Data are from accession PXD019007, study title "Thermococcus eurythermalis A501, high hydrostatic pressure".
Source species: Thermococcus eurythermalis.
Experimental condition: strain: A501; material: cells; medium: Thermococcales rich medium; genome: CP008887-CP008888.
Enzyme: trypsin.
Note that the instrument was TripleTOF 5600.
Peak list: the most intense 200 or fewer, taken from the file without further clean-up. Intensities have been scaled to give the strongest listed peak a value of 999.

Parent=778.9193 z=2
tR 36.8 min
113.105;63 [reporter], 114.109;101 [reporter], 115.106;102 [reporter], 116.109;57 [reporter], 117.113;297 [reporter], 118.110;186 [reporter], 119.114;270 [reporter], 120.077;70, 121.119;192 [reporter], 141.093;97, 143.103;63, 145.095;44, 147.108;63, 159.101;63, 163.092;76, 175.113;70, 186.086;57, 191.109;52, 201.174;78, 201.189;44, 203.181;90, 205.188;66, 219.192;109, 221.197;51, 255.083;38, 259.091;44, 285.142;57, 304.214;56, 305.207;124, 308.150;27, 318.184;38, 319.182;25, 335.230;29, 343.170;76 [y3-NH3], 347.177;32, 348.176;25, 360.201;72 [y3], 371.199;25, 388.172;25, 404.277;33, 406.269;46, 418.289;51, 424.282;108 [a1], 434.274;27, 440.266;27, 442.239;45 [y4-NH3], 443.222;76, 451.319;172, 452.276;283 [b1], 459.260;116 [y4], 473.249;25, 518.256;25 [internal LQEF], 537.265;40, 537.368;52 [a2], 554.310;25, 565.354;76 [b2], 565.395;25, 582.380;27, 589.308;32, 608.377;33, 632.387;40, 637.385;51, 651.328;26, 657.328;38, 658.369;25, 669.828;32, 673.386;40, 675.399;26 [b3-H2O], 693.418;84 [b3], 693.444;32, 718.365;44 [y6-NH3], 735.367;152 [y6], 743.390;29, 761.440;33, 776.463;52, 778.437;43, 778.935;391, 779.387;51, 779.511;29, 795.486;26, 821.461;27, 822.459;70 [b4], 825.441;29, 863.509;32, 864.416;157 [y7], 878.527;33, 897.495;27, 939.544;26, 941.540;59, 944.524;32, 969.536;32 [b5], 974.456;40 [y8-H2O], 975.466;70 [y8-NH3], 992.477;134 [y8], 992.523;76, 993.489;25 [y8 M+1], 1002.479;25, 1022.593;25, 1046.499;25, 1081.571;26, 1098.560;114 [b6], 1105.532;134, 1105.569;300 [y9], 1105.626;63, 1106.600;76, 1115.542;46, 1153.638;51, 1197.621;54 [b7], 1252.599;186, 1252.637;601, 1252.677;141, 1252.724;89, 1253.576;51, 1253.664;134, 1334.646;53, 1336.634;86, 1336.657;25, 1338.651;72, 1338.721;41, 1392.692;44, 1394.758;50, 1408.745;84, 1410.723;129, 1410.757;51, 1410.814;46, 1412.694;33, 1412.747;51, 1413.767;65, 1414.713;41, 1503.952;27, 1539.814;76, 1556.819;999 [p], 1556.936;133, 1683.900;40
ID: [iTRAQ8plex]-FLQEFEVGQR (confidence 99%)
PTMs: an iTRAQ 8-plex tag on the N-terminus | Calculated mass: 1555.8301 Da | Error: -3.9 ppm | Stretches of unproven order: G8-R10